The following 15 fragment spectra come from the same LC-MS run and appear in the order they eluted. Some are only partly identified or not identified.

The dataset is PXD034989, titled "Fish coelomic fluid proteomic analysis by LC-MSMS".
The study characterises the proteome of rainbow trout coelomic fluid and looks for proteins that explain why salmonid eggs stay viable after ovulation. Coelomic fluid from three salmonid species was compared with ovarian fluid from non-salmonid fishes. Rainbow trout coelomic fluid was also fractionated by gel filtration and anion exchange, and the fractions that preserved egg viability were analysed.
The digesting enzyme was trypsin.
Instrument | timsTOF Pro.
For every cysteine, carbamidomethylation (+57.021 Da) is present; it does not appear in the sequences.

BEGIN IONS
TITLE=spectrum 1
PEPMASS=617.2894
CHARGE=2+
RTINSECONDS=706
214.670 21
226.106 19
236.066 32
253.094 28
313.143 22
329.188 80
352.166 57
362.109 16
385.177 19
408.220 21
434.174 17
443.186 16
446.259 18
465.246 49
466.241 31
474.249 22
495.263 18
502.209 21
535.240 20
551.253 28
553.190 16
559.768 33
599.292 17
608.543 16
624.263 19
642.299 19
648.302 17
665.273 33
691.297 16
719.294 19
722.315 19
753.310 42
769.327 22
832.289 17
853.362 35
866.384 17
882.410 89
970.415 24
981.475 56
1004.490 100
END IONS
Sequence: DHVLCNNYAK
Est. probability: 0.99
Molecular formula: C52H80N16O17S
Share of listed intensity explained: 41%
Measured neutral mass: 1232.564 Da
Explained peaks:
253.094 b2
313.143 b5++
352.166 b3
465.246 b4
495.263 y4
502.209 LCNN internal
535.240 b9-H2O++
551.253 y9-NH3++
559.768 y9++
769.327 y6
853.362 b7
882.410 y7
981.475 y8

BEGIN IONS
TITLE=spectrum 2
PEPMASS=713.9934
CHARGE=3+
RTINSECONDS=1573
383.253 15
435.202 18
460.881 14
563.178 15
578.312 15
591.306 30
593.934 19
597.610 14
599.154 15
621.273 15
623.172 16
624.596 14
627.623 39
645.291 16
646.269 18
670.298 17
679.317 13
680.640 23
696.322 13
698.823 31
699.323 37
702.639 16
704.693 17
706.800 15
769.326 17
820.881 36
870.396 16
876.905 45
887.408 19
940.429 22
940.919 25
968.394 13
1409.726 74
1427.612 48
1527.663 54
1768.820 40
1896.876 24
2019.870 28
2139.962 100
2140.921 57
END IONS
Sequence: NEQQIMHSGEVGDHQQFR
Est. probability: 0.90
Molecular formula: C88H134N30O31S
Share of listed intensity explained: 38%
Measured neutral mass: 2138.958 Da
Explained peaks:
435.202 y7-H2O++
578.312 y4
698.823 y12++
699.323 y12++ iso1
820.881 y14++
870.396 y7-NH3
887.408 y7
940.429 y16-NH3++
1527.663 y13
1768.820 y15
1896.876 y16
2139.962 p

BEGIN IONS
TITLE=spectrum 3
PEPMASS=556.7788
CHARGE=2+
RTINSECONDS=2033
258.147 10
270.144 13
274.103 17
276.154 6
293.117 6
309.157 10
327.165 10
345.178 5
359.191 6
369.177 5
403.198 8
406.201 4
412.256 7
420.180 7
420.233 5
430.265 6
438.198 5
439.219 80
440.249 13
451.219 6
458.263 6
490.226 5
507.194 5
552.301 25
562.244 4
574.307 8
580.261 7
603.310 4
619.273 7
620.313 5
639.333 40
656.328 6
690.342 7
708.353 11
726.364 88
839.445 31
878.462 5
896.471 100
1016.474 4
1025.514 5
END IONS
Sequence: SEGLSSIYEK
Est. probability: 0.99
Molecular formula: C48H77N11O19
Share of listed intensity explained: 74%
Measured neutral mass: 1111.543 Da
Explained peaks:
258.147 y2-H2O
274.103 b3
276.154 y2
345.178 GLSS internal
369.177 b4-H2O
420.233 y7++
439.219 y3
451.219 SSIY internal
552.301 y4
639.333 y5
656.328 b7-H2O
708.353 y6-H2O
726.364 y6
839.445 y7
878.462 y8-H2O
896.471 y8
1025.514 y9

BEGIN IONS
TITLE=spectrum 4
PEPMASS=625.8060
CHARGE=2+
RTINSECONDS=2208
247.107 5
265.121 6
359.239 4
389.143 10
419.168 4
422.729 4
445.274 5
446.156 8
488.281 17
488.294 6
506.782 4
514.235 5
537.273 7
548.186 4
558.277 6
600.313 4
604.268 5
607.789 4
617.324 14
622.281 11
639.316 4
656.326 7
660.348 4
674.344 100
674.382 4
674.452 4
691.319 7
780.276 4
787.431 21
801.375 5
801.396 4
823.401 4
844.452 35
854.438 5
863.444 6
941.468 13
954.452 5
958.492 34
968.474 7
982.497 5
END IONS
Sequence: EYNGLGEEAIR
Est. probability: 0.99
Molecular formula: C53H83N15O20
Share of listed intensity explained: 62%
Measured neutral mass: 1249.597 Da
Explained peaks:
265.121 a2
359.239 y3
389.143 b3-H2O
422.729 y8++
488.281 y4
617.324 y5
674.344 y6
787.431 y7
844.452 y8
941.468 y9-NH3
958.492 y9

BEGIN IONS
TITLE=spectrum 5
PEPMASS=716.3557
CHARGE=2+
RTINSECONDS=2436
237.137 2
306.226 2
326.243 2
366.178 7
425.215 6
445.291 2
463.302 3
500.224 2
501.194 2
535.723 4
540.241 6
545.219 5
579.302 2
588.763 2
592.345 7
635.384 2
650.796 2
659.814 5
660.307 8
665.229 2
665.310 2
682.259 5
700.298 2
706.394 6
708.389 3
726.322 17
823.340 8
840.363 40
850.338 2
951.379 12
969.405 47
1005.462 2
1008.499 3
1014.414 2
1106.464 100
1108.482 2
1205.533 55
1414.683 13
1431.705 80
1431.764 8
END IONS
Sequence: IIVHENWDSYR
Est. probability: 0.99
Molecular formula: C65H94N18O19
Share of listed intensity explained: 82%
Measured neutral mass: 1430.697 Da
Explained peaks:
326.243 b3
366.178 VHE internal
425.215 y3
445.291 b4-H2O
463.302 b4
540.241 y4
545.219 y8-NH3++
592.345 b5
659.814 y10++
706.394 b6
726.322 y5
823.340 y6-NH3
840.363 y6
969.405 y7
1106.464 y8
1205.533 y9
1431.705 p

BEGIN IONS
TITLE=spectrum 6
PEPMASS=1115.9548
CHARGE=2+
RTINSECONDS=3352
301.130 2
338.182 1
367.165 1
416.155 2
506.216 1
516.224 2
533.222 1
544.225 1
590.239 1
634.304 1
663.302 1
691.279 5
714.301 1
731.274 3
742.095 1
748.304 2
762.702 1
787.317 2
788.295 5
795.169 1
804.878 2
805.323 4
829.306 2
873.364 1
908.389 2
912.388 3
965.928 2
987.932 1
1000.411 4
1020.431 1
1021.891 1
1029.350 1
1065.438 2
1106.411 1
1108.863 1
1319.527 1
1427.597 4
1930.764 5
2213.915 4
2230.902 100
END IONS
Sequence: NWDAGFGGPGASDSPCSETYR
Est. probability: 0.90
Molecular formula: C94H131N27O35S
Share of listed intensity explained: 77%
Measured neutral mass: 2229.895 Da
Explained peaks:
301.130 b2
338.182 y2
416.155 b3
691.279 b6
731.274 b7-NH3
748.304 b7
787.317 b8-H2O
788.295 b8-NH3
805.323 b8
908.389 y18++
912.388 y7
1319.527 b14
1930.764 y19
2230.902 p

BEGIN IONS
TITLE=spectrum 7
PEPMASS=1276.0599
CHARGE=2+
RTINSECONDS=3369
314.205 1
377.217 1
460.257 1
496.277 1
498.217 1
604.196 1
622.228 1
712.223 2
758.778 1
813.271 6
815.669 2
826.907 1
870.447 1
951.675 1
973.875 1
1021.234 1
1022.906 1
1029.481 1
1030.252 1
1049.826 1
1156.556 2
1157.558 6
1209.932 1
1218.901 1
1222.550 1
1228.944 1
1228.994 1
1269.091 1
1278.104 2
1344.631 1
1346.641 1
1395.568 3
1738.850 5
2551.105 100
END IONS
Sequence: SDEYGCTPPTVTSPPEESIEAER
Est. probability: 0.60
Measured neutral mass: 2550.105 Da
Explained peaks:
712.223 b6
813.271 b7
1156.556 y10
1344.631 y12
1395.568 b13
1738.850 y16
2551.105 p

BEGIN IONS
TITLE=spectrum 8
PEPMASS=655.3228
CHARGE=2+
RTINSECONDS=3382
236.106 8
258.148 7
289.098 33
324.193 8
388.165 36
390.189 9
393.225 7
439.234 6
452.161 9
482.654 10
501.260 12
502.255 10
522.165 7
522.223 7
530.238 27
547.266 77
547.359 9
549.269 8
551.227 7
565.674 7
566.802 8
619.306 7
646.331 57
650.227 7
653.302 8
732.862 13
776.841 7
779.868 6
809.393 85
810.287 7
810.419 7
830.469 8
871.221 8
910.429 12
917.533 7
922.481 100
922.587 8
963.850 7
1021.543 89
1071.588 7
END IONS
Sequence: CQVLYVPGMSR
Est. probability: 0.99
Molecular formula: C56H92N16O16S2
Share of listed intensity explained: 67%
Measured neutral mass: 1308.631 Da
Explained peaks:
289.098 b2
388.165 b3
530.238 y5-NH3
547.266 y5
566.802 y10-NH3++
646.331 y6
809.393 y7
922.481 y8
1021.543 y9

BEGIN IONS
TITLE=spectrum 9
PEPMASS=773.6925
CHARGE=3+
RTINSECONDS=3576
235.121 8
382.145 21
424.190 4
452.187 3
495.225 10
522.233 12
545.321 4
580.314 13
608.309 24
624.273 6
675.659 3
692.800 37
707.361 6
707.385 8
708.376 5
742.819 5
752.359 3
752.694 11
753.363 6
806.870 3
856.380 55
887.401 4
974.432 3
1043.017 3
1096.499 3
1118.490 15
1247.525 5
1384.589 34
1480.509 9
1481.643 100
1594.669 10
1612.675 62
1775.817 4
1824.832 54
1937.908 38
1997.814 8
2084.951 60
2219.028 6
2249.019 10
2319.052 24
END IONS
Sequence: AYM(ox)LLVMPHEGSSLHDMESR
Est. probability: 0.99
Molecular formula: C98H155N27O32S3
Share of listed intensity explained: 87%
Measured neutral mass: 2318.056 Da
Explained peaks:
235.121 PH internal
382.145 b3
424.190 YM(ox)L internal
495.225 b4
522.233 y4
580.314 a5
608.309 b5
624.273 y11++
692.800 y12++
707.385 b6
752.359 p-CH4SO+++
856.380 y15++
887.401 y7
974.432 y8
1118.490 y10
1247.525 y11
1384.589 y12
1481.643 y13
1594.669 y14-H2O
1612.675 y14
1824.832 y16
1937.908 y17
2084.951 y18
2319.052 p

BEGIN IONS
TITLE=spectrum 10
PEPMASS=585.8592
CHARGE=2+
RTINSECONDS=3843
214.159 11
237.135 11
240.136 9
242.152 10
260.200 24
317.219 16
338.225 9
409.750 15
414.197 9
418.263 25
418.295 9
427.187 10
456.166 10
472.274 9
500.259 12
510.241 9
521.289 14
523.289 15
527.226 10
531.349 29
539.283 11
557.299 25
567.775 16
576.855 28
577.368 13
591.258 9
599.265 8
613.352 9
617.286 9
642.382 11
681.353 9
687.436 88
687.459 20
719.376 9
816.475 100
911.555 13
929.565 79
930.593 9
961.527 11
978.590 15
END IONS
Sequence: QIIEGVITGLK
Est. probability: 0.99
Molecular formula: C53H95N13O16
Share of listed intensity explained: 56%
Measured neutral mass: 1169.704 Da
Explained peaks:
242.152 b2
260.200 y2
317.219 y3
418.263 y4
523.289 b5-H2O
531.349 y5
576.855 p-H2O++
687.436 y7
816.475 y8
911.555 y9-H2O
929.565 y9

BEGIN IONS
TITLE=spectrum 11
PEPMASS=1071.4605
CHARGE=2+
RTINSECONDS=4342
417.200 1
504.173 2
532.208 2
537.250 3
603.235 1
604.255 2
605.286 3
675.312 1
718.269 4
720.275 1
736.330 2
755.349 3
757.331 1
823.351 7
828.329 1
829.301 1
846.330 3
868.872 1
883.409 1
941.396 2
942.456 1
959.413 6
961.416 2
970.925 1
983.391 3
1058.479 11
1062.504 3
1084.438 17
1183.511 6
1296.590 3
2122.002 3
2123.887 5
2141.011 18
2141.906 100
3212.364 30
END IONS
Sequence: MAVDDADQLVTCSMDDTVR
Est. probability: 0.99
Molecular formula: C84H140N24O35S3
Share of listed intensity explained: 69%
Measured neutral mass: 2140.906 Da
Explained peaks:
532.208 b5
603.235 b6
605.286 y5
718.269 b7
736.330 y6
823.351 y7
829.301 b8-NH3
846.330 b8
941.396 b9-H2O
959.413 b9
961.416 y17-H2O++
983.391 y8
1058.479 b10
1084.438 y9
1183.511 y10
1296.590 y11
2141.906 p

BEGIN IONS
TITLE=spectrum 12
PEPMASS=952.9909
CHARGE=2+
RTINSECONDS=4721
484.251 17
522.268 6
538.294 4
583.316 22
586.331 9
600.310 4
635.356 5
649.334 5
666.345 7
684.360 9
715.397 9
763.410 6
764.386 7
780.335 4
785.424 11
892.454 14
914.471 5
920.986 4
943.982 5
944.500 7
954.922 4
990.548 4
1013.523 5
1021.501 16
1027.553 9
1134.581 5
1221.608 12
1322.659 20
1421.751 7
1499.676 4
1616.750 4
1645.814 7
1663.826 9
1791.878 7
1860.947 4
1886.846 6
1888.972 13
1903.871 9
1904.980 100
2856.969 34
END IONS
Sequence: LQNQVTSLEEQLM(ox)SLR
Est. probability: 0.99
Molecular formula: C79H137N23O29S
Share of listed intensity explained: 63%
Measured neutral mass: 1903.967 Da
Explained peaks:
484.251 b4
522.268 y4
583.316 b5
635.356 y5
666.345 b6-H2O
684.360 b6
763.410 y6
892.454 y7
920.986 p-CH4SO++
943.982 p-H2O++
1013.523 b9
1021.501 y8
1134.581 y9
1221.608 y10
1322.659 y11
1645.814 y14-H2O
1663.826 y14
1791.878 y15
1904.980 p

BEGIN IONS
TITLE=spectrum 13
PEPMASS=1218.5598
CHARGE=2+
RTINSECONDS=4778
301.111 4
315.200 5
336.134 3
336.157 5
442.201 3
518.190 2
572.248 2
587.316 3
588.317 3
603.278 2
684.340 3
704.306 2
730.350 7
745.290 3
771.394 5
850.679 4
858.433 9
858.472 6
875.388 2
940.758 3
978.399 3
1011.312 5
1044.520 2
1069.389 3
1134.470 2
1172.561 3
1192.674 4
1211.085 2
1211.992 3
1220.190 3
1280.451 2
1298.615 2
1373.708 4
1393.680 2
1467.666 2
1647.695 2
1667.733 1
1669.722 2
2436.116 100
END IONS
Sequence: EGMAEIVCSSSLQWSPSPDSIR
Est. probability: 0.90
Molecular formula: C102H162N28O37S2
Share of listed intensity explained: 60%
Measured neutral mass: 2435.105 Da
Explained peaks:
518.190 b5
587.316 y5
730.350 b7
771.394 y7
858.433 y8
1044.520 y9
1172.561 y10
1647.695 b15-H2O
2436.116 p

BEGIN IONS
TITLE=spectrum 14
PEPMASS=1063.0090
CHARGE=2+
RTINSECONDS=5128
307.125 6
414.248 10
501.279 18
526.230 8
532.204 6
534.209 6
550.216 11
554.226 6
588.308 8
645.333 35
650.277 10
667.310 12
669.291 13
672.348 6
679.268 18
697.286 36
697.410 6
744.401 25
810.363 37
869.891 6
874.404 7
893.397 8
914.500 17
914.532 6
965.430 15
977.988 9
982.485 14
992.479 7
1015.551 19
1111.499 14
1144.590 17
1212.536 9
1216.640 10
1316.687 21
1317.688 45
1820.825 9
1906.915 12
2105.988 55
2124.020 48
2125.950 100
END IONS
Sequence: YQDFLGKEYM(ox)IAM(ox)QSLR
Est. probability: 0.60
Measured neutral mass: 2124.003 Da
Explained peaks:
526.230 a4
554.226 b4
650.277 b5-NH3
667.310 b5

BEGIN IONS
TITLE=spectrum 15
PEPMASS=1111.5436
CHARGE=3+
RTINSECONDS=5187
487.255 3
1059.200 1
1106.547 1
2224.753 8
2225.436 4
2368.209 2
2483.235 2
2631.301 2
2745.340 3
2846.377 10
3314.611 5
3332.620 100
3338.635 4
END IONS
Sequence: GTGATVTDFDGDGQLDLLVAHGESASQPISVFK
Est. probability: 0.60
Measured neutral mass: 3331.609 Da
Explained peaks:
487.255 b6
2368.209 y23
2483.235 y24
2745.340 y26
2846.377 y27
3332.620 p